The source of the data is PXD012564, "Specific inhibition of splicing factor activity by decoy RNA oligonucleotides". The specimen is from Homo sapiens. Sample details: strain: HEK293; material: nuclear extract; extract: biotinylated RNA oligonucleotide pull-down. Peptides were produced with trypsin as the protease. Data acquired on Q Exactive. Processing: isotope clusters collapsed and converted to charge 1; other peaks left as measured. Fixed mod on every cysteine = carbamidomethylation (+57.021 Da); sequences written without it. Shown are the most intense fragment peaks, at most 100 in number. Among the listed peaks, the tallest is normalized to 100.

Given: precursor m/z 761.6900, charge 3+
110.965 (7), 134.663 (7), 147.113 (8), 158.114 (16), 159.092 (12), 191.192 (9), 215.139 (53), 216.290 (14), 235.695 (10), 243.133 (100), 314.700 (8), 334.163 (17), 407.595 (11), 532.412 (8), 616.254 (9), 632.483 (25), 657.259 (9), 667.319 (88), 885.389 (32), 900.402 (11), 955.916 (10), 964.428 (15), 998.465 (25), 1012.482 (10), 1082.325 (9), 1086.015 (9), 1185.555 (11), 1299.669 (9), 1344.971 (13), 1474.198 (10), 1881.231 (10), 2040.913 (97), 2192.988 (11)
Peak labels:
m/z 667.319: y5
m/z 334.163: y5^2+
m/z 885.389: y7
m/z 998.465: y8
m/z 964.428: y15^2+
m/z 2040.913: y16
m/z 243.133: b2
m/z 955.916: y15-NH3^2+
m/z 215.139: a2
m/z 159.092: W immonium
Candidate: LEIEAENHYWLSMPYMTR (confidence 90%)
Molecular formula: C103H151N25O30S2
Cleavages seen: 5 of 17
Protein match: Large ribosomal subunit protein mL63 (MRPL57, Q9BQC6)
Protein positions: 39-56
Protein's organism: Homo sapiens
Neutral mass: 2282.048 Da